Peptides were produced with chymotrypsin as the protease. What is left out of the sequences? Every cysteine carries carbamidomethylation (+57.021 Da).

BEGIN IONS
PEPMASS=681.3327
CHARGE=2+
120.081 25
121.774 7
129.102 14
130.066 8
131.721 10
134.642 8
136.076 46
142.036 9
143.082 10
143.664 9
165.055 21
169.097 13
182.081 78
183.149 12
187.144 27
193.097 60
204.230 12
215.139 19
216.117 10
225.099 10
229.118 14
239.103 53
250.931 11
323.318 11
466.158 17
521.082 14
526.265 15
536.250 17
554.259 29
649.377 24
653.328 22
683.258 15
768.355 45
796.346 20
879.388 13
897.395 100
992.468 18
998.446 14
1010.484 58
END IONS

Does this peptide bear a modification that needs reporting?
No modification to report.

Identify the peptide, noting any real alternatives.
{"TIDSHVDEILGY": "99%"}

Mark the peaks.
imm. Y (136.076), y1 (182.081), a2 (187.144), b2 (215.139), SH internal (225.099), ID internal (229.118), y2 (239.103), a5 (526.265), b5-H2O (536.250), b5 (554.259), b6 (653.328), b7 (768.355), b8-H2O (879.388), b8 (897.395), b9-H2O (992.468), b9 (1010.484)

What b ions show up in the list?
b2, b5, b6, b7, b8 and b9.